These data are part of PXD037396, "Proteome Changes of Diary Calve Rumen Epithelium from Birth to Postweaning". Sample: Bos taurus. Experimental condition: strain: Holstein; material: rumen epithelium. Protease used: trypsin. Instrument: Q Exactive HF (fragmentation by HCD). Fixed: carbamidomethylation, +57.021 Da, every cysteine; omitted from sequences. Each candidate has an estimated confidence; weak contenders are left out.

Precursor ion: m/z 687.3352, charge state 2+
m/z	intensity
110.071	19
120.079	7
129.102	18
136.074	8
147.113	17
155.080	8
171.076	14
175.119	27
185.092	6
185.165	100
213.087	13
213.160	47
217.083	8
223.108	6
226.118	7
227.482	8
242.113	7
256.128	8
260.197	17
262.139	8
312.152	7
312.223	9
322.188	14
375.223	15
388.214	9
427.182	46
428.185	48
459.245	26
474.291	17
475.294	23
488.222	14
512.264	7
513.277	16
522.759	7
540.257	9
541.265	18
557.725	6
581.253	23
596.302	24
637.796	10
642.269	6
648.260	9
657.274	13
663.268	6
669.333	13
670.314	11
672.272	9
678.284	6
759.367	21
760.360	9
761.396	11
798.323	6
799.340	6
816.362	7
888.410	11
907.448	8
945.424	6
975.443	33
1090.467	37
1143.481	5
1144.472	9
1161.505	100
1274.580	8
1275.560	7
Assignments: {"y1": 175.12, "y2": 322.19, "y3": 459.25, "y4": 596.30, "y5": 759.37, "y6": 888.41, "y7": 975.44, "y7^2+": 488.22, "y8": 1090.47, "y9": 1161.51, "y9^2+": 581.25, "y10": 1274.58, "y10^2+": 637.80, "b2": 213.16, "y9-H2O": 1143.48, "y9-NH3": 1144.47, "b7-H2O": 760.36, "a2": 185.17, "int(SE)": 217.08, "H immonium": 110.07, "F immonium": 120.08, "Y immonium": 136.07}
Peptide call: VIADSEYHHFR (prob. 99%)
Modified residues: none
Formula: C62H88N18O18
Calculated monoisotopic mass: 1372.6524 Da
Error: +2.5 ppm
Intensity explained: 53%
Cleavages seen: 10 of 10
Neutral mass: 1372.656 Da
Residues whose order the peaks leave open: none